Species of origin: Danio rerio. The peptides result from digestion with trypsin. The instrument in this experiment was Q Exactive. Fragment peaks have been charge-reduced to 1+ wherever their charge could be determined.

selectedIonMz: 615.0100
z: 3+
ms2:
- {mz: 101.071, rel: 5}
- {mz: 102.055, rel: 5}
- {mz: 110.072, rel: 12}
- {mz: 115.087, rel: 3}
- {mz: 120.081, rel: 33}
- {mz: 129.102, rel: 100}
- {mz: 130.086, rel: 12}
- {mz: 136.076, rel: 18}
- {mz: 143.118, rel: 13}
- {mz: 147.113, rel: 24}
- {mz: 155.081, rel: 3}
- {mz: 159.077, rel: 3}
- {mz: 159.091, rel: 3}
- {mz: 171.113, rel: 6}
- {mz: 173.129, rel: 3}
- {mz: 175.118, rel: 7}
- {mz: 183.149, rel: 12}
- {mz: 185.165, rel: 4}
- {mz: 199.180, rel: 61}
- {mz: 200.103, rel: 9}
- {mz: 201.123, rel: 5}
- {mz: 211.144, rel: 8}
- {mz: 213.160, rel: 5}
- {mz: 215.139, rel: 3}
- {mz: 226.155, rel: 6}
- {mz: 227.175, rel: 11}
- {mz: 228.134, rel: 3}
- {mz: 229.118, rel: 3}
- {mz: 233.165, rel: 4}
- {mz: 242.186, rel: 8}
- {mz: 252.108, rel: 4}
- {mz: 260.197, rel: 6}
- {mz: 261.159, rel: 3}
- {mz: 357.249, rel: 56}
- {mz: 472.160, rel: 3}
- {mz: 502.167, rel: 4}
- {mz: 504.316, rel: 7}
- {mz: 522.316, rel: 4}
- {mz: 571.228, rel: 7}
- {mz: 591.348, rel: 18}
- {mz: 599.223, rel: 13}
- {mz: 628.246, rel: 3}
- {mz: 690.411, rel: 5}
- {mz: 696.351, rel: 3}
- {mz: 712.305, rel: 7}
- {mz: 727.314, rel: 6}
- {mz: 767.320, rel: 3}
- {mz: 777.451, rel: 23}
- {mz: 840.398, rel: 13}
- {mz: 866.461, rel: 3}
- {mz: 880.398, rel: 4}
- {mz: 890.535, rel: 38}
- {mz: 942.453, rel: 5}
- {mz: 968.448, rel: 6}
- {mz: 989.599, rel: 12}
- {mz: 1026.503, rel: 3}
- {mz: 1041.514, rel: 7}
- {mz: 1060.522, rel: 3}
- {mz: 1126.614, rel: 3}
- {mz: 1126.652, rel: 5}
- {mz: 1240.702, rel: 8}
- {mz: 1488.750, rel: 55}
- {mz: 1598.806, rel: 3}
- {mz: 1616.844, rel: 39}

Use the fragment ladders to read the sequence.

Given a precursor m/z of 615.0100 and a charge of 3+, the neutral mass equals 1842.008 Da.

y series (read from the C-terminus; start 19.018, water plus a proton):
y1 147.113: +128.095 = K
y2 260.197: +113.084 = L/I
y3 357.249: +97.052 = P
y4 504.316: +147.067 = F
y5 591.348: +87.032 = S
y6 690.411: +99.063 = V
y7 777.451: +87.040 = S
y8 890.535: +113.084 = L/I
y9 989.599: +99.064 = V
y10 1126.652: +137.053 = H
y11 1240.702: +114.050 = N
y ion 1488.750: +248.048 = residues left unassigned
y ion 1616.844: +128.094 = K
What is left from the last y ion to MH+: 226.17 = maybe L/I + L/I

So far the sequence reads {226.17}K{248.048}NHVLSVSFPLK, with masses in place of the unread parts. Leu and Ile weigh the same, so both are written L.

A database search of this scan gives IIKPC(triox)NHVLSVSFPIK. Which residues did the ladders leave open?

- II: calculated 226.168, observed 226.17
- PC(triox): calculated 248.047, observed 248.048
Total: 1842.007 Da calculated, 1842.008 Da from the precursor.

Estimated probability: 0.90
Explained peaks: 147.113 is y1 | 260.197 is y2 | 357.249 is y3 | 504.316 is y4 | 591.348 is y5 | 690.411 is y6 | 777.451 is y7 | 890.535 is y8 | 989.599 is y9 | 1126.652 is y10 | 1240.702 is y11 | 696.351 is y12²⁺ | 1488.750 is y13 | 1616.844 is y14 | 227.175 is b2 | 129.102 is y1-H2O | 130.086 is y1-NH3 | 242.186 is y2-H2O | 199.180 is a2 | 173.129 is int. LS-CO | 183.149 is int. PI-CO | 185.165 is int. VL-CO | 201.123 is int. LS | 211.144 is int. PI | 213.160 is int. VL | 226.155 is int. KP | 252.108 is int. NH | 599.223 is int. PC(triox)NHV | 712.305 is int. PC(triox)NHVL | 110.072 is imm(H) | 120.081 is imm(F)